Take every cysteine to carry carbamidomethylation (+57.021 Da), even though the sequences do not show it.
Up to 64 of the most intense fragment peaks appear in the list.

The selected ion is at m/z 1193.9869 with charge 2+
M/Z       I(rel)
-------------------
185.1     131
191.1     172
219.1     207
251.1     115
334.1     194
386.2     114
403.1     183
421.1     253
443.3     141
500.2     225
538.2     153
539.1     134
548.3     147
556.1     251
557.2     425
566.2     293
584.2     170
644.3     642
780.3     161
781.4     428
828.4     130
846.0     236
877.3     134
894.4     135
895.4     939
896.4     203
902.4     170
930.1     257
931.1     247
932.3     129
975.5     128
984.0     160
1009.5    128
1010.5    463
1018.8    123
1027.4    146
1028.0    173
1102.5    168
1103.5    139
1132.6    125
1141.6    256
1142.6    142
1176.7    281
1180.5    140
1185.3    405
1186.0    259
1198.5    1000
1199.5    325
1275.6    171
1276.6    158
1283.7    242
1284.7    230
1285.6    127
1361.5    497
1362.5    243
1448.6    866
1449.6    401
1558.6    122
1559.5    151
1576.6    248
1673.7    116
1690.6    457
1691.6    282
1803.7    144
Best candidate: SMDSYLNQSYGMDNHSGGGGGSR(+10.01) [confident]
Elemental formula: C88[13C]6H141N27[15N]4O38S2 | Calculated mass: 2385.9578 Da | Precursor mass error: +0.6 ppm | Bond coverage: 18 of 22 | Protein's organism: Homo sapiens | Stretches of unproven order: S1-M2, G11-M12, G20-S22
Interpreted peaks:
y1: 185.1
a2: 191.1
b2: 219.1
b3: 334.1
y4: 386.2
b4-H2O: 403.1
b4: 421.1
y5: 443.3
y6: 500.2
a5: 556.1
y7: 557.2
b5-H2O: 566.2
b5: 584.2
y8: 644.3
y9: 781.4
y17 2+: 846.0
y10-H2O: 877.3
y10: 895.4
y10 isotope: 896.4
y18 2+: 902.4
y19 2+: 984.0
b9-NH3: 1009.5
y11: 1010.5
y20 2+: 1027.4
y12 or y22-H2O 2+: 1141.6
y13-H2O: 1180.5
p-H2O 2+: 1185.3
y13: 1198.5
y13 isotope: 1199.5
y14: 1361.5
y14 isotope: 1362.5
y15: 1448.6
y15 isotope: 1449.6
y16-H2O: 1558.6
y16-NH3: 1559.5
y16: 1576.6
y17-NH3: 1673.7
y17: 1690.6
y17 isotope: 1691.6
y18: 1803.7

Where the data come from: Taxonomy: Homo sapiens. The spectra were recorded on Orbitrap Fusion. Fragments were measured at unit resolution, so match them within 0.5 m/z.